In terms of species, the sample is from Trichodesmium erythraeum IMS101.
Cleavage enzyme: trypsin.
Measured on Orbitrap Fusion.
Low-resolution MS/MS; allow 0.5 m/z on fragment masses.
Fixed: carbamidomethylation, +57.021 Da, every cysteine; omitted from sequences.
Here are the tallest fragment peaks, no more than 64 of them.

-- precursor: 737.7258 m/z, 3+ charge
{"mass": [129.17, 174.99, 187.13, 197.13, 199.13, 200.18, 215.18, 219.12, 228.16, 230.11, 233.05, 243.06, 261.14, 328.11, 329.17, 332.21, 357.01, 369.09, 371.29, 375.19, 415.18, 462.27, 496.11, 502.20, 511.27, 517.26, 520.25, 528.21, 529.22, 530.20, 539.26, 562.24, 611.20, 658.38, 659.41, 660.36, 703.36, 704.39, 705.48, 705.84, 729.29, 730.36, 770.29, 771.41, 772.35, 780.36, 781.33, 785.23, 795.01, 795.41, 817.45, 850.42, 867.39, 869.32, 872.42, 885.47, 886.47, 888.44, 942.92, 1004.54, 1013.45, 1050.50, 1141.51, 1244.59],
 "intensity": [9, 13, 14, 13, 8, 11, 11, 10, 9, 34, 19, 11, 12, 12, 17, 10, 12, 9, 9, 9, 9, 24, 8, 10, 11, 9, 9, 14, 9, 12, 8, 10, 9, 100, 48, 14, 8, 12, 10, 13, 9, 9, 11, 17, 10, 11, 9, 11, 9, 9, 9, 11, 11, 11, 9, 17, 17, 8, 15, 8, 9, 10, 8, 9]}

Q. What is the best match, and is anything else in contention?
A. ITEWLHSLSMQNLPVSTVR [99%]

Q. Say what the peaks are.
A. 174.99: y1, 375.19: y3, 462.27: y4, 658.38: y6, 771.41: y7, 885.47: y8, 1013.45: y9, 215.18: b2, 530.20: b4, 780.36: b6, 867.39: b7, 197.13: b2-H2O, 187.13: a2, 502.20: a4, 659.41: y6 13C, 772.35: y7 13C

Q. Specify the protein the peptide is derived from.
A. UPF0754 membrane protein Tery_3973 (Tery_3973, Q10XM6), residues 252 to 270.

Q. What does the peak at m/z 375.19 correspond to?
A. Ion y3 is the peak at m/z 375.19: the last 3 residues (TVR), charge 1+.

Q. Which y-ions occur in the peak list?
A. y1, y3, y4, y6, y7, y8 and y9.

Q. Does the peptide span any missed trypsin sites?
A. Count: 0.